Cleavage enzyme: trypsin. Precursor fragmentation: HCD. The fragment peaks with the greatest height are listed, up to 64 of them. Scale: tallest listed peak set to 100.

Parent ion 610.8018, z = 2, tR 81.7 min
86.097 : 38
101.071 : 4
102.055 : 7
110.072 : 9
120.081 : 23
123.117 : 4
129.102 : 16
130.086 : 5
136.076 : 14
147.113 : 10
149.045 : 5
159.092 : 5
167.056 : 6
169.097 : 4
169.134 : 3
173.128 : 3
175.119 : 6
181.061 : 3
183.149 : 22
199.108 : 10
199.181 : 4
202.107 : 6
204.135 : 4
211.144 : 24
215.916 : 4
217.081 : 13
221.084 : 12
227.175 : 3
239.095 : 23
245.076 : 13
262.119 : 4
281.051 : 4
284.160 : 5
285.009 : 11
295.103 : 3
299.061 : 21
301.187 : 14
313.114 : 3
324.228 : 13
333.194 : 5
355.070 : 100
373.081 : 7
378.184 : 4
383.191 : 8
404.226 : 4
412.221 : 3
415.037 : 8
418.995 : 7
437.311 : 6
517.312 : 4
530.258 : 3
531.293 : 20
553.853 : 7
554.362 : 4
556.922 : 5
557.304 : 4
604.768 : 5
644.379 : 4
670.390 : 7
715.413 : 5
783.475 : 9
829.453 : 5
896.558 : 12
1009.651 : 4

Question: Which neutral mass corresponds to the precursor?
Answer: 1219.589 Da = 2 × (m/z − 1.00728).

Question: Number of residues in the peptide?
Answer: Peptide length = 10 residues.

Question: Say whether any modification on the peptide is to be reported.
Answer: No, there is none to report.

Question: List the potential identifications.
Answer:
1. DEFNALPTWK, 99%

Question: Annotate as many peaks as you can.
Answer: {"147.113": "y1 +K", "333.194": "y2 +W", "531.293": "y4 +PT", "644.379": "y5 +L", "715.413": "y6 +A", "829.453": "y7 +N", "245.076": "b2 +DE", "129.102": "y1-H2O", "130.086": "y1-NH3", "217.081": "a2", "86.097": "Imm-L/I", "102.055": "Imm-E", "120.081": "Imm-F", "159.092": "Imm-W"}
Likely also present: IPILLIQQPGK/2 at m/z 610.39, with y2 204.135, b2 211.144, y3 301.187, b3 324.228, b4 437.311, y5 557.304, y6 670.390, y7 783.475, y8 896.558